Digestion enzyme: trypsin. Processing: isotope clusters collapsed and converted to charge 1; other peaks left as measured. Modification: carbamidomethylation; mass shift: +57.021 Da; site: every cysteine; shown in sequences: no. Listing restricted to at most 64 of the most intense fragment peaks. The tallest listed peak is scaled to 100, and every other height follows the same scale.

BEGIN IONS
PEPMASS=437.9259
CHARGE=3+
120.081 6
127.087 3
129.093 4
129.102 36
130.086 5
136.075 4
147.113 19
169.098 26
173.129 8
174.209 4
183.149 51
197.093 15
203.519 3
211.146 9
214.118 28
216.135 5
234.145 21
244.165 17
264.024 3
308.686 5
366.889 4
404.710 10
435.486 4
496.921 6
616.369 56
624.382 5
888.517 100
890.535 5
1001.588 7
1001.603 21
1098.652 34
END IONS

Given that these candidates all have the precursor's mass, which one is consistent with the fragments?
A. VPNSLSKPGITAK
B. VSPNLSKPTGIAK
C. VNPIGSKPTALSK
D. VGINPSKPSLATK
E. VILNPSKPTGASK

C (VNPIGSKPTALSK).

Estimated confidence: 99%
Fragment annotation: 888.52 = y9; 616.37 = y6; 183.15 = int PI-CO; 129.10 = y1-H2O; 1098.65 = y11; 214.12 = b2; 234.15 = y2; 1001.60 = y10; 147.11 = y1; 197.09 = b2-NH3; 211.15 = int PI; 308.69 = y6 2+; 216.14 = y2-H2O; 130.09 = y1-NH3; 366.89 = y11 3+